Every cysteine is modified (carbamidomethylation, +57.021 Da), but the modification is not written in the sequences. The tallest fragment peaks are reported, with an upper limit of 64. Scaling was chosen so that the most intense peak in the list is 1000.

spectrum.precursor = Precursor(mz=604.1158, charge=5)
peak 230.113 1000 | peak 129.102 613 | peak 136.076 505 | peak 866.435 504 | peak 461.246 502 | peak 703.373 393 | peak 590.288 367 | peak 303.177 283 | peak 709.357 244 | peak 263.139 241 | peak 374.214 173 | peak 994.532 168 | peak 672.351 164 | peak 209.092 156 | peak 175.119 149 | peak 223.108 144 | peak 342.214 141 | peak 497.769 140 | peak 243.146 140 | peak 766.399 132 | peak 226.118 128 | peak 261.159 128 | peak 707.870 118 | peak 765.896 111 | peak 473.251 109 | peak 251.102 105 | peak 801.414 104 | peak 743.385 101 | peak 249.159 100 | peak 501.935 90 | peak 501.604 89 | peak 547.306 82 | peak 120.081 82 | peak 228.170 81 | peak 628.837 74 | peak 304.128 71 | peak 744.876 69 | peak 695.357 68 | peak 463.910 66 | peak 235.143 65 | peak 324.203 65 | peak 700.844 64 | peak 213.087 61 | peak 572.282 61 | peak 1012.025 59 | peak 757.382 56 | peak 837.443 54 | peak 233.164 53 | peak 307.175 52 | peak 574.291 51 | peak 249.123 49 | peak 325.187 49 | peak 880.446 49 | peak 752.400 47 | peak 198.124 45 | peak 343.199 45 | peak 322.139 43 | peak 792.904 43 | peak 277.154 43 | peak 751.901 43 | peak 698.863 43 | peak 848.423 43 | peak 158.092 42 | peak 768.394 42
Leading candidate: NKVMKNYGRYYIAASYVKYLESAGAR via the M+1 peak
Estimated confidence: 0.90
Alternatives: -
Modified residues: none; Elemental formula: C137H211N37O38S; Theoretical neutral mass: 3014.5436 Da; Source protein: Gamma-glutamyl hydrolase (GGH, Q92820); Location: 45-70; Protein's organism: Homo sapiens; Stretches of unproven order: N1-K2, K5-Y11, G24-A25
Fragment annotation:
230.113  internal-AAS
136.076  immonium Y
866.435  y8
461.246  y5
703.373  y7
590.288  y6
303.177  y3
709.357  b11^2
263.139  internal-YV
374.214  y4
994.532  y9
672.351  y12^2
175.119  y1
223.108  internal-SY-28
342.214  b3
497.769  y9^2
243.146  b2
766.399  b12^2 isotope
226.118  b2-17
707.870  y13^2
765.896  b12^2
473.251  b4
251.102  internal-SY
801.414  b13^2
743.385  y14^2
249.159  internal-YI-28
547.306  y10^2
228.170  internal-KV
628.837  y11^2
304.128  internal-ASY-18
235.143  internal-YV-28
324.203  b3-18
700.844  b11-17^2
572.282  y6-18
757.382  b12-17^2
325.187  b3-17
880.446  b15^2
343.199  internal-IAAS
322.139  internal-ASY
792.904  b13-17^2
277.154  internal-YI
698.863  y13-18^2
158.092  y1-17

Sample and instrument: The biological source of the sample is Homo sapiens. Protein digestion was performed with trypsin. Fragmentation method: HCD.